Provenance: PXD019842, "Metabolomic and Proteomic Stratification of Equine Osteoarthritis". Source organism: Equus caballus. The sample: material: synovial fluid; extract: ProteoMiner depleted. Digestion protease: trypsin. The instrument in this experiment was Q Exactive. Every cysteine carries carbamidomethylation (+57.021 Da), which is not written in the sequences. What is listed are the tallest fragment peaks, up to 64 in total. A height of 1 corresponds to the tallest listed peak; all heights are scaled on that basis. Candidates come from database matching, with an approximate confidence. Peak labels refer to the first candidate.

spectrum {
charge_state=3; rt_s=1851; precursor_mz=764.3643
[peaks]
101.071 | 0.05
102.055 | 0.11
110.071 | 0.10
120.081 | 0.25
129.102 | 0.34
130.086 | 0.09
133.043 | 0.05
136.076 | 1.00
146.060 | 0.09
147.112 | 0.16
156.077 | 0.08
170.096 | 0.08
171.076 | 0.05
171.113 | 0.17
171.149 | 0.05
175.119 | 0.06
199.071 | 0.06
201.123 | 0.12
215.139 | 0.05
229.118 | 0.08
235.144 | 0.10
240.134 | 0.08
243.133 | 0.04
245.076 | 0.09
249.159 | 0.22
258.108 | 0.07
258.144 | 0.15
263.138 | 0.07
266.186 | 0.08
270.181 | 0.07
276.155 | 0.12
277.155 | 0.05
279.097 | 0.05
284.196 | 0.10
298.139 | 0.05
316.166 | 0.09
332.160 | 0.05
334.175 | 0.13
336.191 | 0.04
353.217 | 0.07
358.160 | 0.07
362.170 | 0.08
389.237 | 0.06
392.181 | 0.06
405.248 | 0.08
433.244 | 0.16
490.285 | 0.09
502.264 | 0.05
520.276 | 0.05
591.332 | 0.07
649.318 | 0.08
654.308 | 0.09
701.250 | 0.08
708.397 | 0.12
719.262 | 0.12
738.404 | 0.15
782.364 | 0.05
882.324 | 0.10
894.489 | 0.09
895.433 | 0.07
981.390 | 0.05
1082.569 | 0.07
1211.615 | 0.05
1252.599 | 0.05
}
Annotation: 147.112 y1 | 276.155 y2 | 389.237 y3 | 490.285 y4 | 591.332 y5 | 738.404 y6 | 894.489 y8 | 1082.569 y10 | 1211.615 y11 | 719.262 b7 | 882.324 b8 | 981.390 b9 | 129.102 y1-H2O | 130.086 y1-NH3 | 258.144 y2-H2O | 701.250 b7-H2O | 201.123 internal VE-CO | 215.139 internal TL | 229.118 internal VE | 235.144 internal YV-CO | 243.133 internal LE | 258.108 internal GAE | 263.138 internal YV | 392.181 internal EYV | 102.055 immonium E | 120.081 immonium F | 136.076 immonium Y
Interpretation: W(diox)GDAGAEYVVESTGVFTTLEK
Confidence in the match: 0.80
Precursor neutral mass: 2290.071 Da